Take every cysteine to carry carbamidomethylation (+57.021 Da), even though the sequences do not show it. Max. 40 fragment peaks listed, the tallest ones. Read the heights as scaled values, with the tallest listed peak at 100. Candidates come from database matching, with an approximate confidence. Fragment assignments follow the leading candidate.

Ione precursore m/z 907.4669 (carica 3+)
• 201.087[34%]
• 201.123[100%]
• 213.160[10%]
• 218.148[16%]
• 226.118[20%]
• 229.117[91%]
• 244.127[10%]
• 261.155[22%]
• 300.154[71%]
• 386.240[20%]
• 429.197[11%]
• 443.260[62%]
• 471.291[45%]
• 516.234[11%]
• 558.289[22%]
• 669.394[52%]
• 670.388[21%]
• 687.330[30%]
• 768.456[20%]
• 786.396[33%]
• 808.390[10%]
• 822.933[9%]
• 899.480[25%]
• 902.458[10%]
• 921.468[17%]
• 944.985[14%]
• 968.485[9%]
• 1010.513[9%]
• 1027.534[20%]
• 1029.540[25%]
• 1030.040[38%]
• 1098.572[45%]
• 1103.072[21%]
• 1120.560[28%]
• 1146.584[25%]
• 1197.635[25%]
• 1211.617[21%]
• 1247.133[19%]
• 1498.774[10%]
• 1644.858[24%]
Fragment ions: none
Assignment: not identified
Precursor neutral mass: 2719.379 Da

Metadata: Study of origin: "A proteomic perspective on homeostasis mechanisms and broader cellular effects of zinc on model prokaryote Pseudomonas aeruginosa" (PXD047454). The sample was sourced from Pseudomonas aeruginosa PAO1. Conditions of this sample: material: cells; medium: M9 minimal medium; time: 16 h (mid-log phase). Enzymatic digestion was performed using trypsin. Analysis was carried out on Q Exactive.